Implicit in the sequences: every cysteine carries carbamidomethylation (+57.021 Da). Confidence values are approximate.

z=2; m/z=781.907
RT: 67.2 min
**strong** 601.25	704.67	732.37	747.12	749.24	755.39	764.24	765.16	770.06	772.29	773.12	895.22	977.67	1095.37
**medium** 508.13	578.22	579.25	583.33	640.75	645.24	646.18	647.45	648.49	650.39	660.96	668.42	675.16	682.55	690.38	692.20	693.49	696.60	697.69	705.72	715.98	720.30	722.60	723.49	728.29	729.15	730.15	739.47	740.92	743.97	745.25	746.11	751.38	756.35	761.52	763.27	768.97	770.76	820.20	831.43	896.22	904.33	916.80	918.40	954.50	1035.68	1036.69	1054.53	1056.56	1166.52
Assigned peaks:
645.24 y5
732.37 y6
895.22 y7
1095.37 y9
1166.52 y10
668.42 b7
831.43 b8
918.40 b9
773.12 precursor-H2O 2+
896.22 y7 13C
Peptide: AVLIASLYSGYYDK
Chance of being right: 0.99
Not ruled out: -
Modified residues: none
Chemical formula: C74H111N15O22
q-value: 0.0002
Stretches of unproven order: A1-I4, S6-L7, G10-K14

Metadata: Protein cleavage by trypsin. Frag. method: CID. Expect fragment mass errors of up to 0.5 m/z.